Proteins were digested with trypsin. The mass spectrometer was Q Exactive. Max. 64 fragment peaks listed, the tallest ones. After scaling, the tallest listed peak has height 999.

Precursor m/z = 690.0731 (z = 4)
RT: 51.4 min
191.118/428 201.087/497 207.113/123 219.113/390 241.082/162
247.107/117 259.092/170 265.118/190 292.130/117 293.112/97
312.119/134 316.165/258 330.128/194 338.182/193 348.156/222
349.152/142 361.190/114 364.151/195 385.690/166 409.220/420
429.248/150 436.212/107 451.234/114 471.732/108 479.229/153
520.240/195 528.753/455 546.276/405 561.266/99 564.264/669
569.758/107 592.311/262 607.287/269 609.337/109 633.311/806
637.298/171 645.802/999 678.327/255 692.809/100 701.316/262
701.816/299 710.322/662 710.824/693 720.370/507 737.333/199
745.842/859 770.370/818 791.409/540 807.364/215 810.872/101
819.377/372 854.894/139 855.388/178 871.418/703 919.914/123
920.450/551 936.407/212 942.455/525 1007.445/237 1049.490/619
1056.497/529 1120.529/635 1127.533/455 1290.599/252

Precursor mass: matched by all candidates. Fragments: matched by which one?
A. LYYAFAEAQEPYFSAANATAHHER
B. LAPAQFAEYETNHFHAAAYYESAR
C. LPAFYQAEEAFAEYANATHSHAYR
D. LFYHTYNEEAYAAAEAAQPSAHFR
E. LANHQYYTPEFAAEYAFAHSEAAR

C: LPAFYQAEEAFAEYANATHSHAYR.

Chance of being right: 0.85
Other contenders: PLAFYQAEEAFAEYANATHSHAYR 0.10
Peaks accounted for (top candidate):
* 191.118 = int AF-CO
* 201.087 = int AE
* 219.113 = int AF
* 241.082 = int EE-H2O
* 259.092 = int EE
* 265.118 = int EY-CO
* 292.130 = int YQ
* 293.112 = int EY
* 312.119 = int AEE-H2O
* 316.165 = int PAF
* 330.128 = int AEE
* 338.182 = y2
* 348.156 = int EAF
* 349.152 = int YAN
* 364.151 = int AEY
* 385.690 = y6²⁺
* 409.220 = y3
* 429.248 = b4
* 436.212 = y7²⁺
* 471.732 = y8²⁺
* 479.229 = int PAFY
* 520.240 = y9-NH3²⁺
* 528.753 = y9²⁺
* 546.276 = y4
* 592.311 = b5
* 607.287 = int PAFYQ
* 633.311 = y5
* 645.802 = y11²⁺
* 678.327 = int PAFYQA
* 701.316 = y12-H2O²⁺
* 701.816 = y12-NH3²⁺
* 710.322 = y12²⁺
* 710.824 = y12²⁺ 13C
* 720.370 = b6
* 737.333 = y13-NH3²⁺
* 745.842 = y13²⁺
* 770.370 = y6
* 791.409 = b7
* 807.364 = b22³⁺
* 819.377 = y14²⁺
* 854.894 = y15²⁺
* 855.388 = y15²⁺ 13C
* 871.418 = y7
* 920.450 = b8
* 942.455 = y8
* 1049.490 = b9
* 1056.497 = y9
* 1120.529 = b10
* 1127.533 = y10
* 1290.599 = y11